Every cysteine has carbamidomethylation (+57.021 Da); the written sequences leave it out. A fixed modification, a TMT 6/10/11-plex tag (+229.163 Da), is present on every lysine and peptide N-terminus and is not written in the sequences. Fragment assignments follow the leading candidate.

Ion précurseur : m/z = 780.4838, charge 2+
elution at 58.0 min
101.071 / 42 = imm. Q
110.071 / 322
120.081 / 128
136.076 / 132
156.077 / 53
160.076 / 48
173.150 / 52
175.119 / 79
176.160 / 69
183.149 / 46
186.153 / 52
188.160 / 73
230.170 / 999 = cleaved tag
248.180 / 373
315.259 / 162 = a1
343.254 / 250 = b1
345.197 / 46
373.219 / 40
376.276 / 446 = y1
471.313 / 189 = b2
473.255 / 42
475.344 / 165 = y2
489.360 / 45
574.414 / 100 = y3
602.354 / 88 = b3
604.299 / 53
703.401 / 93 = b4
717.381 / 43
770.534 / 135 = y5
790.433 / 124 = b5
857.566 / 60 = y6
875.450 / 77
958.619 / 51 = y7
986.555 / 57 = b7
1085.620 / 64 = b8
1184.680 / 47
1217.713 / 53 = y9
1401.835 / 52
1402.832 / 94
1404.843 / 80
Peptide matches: {"IQMTSPVVVK": "almost certain"}
Formula: C65[13C]8H128N14[15N]2O18S; Calculated monoisotopic mass: 1558.9522 Da; Mass error: +0.5 ppm; Share of listed intensity explained: 60%; Bonds covered: 8 of 9; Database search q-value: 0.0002; Source protein: Heme-binding protein 1 (soul5, I3IZQ4); Species: Oreochromis niloticus; Order taken from the database: P6-V7

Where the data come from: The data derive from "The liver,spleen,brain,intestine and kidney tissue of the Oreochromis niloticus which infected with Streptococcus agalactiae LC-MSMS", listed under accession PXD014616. Sample origin: Oreochromis niloticus niloticus. Sample conditions: fraction: 10. Proteins were subjected to digestion with trypsin. The peptide ions were fragmented by HCD; the mass spectrometer was Q Exactive.